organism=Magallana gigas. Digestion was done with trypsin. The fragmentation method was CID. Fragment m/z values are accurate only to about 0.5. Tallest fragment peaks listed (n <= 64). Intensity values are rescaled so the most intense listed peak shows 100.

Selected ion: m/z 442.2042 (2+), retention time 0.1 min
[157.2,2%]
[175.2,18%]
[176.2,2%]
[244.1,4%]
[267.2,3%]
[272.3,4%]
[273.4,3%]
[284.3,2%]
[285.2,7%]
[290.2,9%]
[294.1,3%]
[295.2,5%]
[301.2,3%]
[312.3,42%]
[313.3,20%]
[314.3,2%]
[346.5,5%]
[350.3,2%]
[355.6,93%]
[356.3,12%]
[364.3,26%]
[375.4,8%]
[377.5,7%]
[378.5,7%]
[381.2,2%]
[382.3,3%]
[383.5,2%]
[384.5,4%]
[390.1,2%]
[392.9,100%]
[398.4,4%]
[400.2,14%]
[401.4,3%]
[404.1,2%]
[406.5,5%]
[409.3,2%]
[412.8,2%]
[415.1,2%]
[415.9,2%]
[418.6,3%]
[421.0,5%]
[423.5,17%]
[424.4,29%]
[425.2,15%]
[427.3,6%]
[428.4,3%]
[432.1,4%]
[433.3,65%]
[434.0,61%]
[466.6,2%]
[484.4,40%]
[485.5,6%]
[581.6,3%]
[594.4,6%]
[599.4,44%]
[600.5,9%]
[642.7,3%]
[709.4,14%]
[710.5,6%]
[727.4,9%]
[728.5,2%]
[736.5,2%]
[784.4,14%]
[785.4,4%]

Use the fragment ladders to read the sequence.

Since the precursor at m/z 442.2042 has charge 2+, its neutral mass is 882.394 Da.

Here is the y series, read from the C-terminus and starting from water plus a proton (19.018):
y1 175.2: +156.2 = R
y2 290.2: +115.0 = D
y3 427.3: +137.1 = H
y4 484.4: +57.1 = G
y5 599.4: +115.0 = D
y6 727.4: +128.0 = K/Q
y7 784.4: +57.0 = G
Spacing between the final y ion and MH+: 99.0 = V

b series, N-terminal residue first, counted from a proton (1.007):
b ion 285.2: +284.2 = possibly F + H, or H + M(+15.99), or K/Q + R
b ion 400.2: +115.0 = D
b ion 594.4: +194.2 = possibly G + H, or P + P
b ion 709.4: +115.0 = D
How far from the last b ion to MH+ minus water? 156.0 = R

matched_peptide = VGQDGHDR; calculated_mass = 882.394 Da. The steps do not tell K from Q, so the letters chosen there are not shown by the ladders.

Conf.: 99%
Fragment annotation: 175.2 = y1 | 267.2 = b3-H2O | 272.3 = y2-H2O | 285.2 = b3 | 290.2 = y2 | 364.3 = y6^2 | 382.3 = b4-H2O | 392.9 = y7^2 | 400.2 = b4 | 409.3 = y3-H2O | 427.3 = y3 | 433.3 = parent-H2O^2 | 484.4 = y4 | 485.5 = y4 13C | 594.4 = b6 | 599.4 = y5 | 600.5 = y5 13C | 709.4 = b7 | 710.5 = b7 13C | 727.4 = y6 | 728.5 = y6 13C | 784.4 = y7 | 785.4 = y7 13C